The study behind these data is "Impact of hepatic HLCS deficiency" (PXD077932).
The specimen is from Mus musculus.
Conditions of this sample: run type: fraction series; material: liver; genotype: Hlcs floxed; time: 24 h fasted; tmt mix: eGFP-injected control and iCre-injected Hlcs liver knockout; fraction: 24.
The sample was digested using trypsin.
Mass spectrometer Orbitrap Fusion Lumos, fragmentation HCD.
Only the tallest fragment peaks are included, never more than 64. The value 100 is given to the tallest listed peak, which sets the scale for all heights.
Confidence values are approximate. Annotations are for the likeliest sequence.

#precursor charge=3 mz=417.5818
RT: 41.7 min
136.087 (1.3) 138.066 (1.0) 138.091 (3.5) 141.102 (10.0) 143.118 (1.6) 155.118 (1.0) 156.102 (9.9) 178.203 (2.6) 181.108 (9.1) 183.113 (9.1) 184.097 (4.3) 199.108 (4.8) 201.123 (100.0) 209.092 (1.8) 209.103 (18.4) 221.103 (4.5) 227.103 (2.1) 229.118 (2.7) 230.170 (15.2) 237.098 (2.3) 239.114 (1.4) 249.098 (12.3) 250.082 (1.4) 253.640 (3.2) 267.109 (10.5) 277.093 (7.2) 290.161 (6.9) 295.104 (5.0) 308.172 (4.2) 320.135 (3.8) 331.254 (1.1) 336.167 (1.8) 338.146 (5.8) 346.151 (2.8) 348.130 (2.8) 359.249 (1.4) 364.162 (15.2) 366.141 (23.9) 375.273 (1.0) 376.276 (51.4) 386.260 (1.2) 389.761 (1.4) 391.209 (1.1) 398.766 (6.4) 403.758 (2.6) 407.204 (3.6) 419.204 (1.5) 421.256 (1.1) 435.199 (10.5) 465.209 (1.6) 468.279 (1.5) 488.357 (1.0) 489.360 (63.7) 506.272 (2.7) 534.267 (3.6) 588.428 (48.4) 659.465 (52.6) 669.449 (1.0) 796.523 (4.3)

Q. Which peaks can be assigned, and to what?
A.
181.108  internal HA-28
199.108  internal PE-28
201.123  a2
209.092  internal PE-18
209.103  internal HA
227.103  internal PE
229.118  b2
230.170  tag ion
239.114  internal EH-28
249.098  internal EH-18
267.109  internal EH
308.172  internal HAV
320.135  internal EHA-18
338.146  internal EHA
346.151  internal PEH-18
359.249  y1-17
364.162  internal PEH
376.276  y1
398.766  y5^2+
421.256  internal HAVL
435.199  internal PEHA
489.360  y2
534.267  internal PEHAV
588.428  y3
659.465  y4
796.523  y5

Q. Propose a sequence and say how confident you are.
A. DLPEHAVLK(+229.16) [high]

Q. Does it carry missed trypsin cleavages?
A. None were missed.

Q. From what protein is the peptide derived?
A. Heterogeneous nuclear ribonucleoprotein U (Hnrnpu, Q8VEK3), residues 603 to 611.

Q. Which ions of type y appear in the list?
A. y1, y2, y3, y4 and y5.

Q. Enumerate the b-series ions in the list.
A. b2.